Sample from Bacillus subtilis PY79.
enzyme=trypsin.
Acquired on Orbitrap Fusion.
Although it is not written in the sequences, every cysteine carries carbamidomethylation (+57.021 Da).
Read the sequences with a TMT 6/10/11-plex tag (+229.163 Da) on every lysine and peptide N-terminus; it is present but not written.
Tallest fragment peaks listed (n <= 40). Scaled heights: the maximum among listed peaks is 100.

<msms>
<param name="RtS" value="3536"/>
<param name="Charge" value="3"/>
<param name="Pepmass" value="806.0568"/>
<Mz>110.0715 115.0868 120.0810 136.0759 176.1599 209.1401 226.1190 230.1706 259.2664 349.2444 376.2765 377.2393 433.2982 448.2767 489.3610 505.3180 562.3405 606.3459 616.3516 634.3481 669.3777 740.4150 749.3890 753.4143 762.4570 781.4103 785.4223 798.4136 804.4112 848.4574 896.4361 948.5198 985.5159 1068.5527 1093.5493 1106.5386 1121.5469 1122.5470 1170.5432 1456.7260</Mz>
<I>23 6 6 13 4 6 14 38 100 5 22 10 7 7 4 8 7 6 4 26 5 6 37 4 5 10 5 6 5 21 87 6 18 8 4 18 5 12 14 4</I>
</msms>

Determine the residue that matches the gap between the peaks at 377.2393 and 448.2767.
With a residue mass of 71.0371, alanine (A) matches the gap of 71.0374.

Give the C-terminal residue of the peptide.
Lysine, symbol K.

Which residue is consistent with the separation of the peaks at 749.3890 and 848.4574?
The gap amounts to 99.0684; the matching residue is valine (V) at residue mass 99.0684.

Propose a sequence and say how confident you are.
FAGEFDPQYM(+15.99)HVDEEK (prob. 99%)

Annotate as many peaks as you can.
imm. H 110.0715
imm. F 120.0810
imm. Y 136.0759
int PQ 226.1190
whole tag 230.1706
a1+ 349.2444
y1+ 376.2765
b1+ 377.2393
b2+ 448.2767
y2+ 505.3180
y3-H2O+ 616.3516
y4+ 749.3890
a5+ 753.4143
b5+ 781.4103
y5+ 848.4574
b6+ 896.4361
y6+ 985.5159
y7-CH4SO+ 1068.5527
a8+ 1093.5493
b8+ 1121.5469
y10-CH4SO+ 1456.7260

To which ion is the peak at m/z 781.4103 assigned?
m/z 781.4103 is due to b5+, that is, the first 5 residues (FAGEF), charge 1+.

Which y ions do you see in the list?
y1, y2, y4, y5 and y6.

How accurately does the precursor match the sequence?
Error +1.1 ppm vs. calculated m/z 806.0559.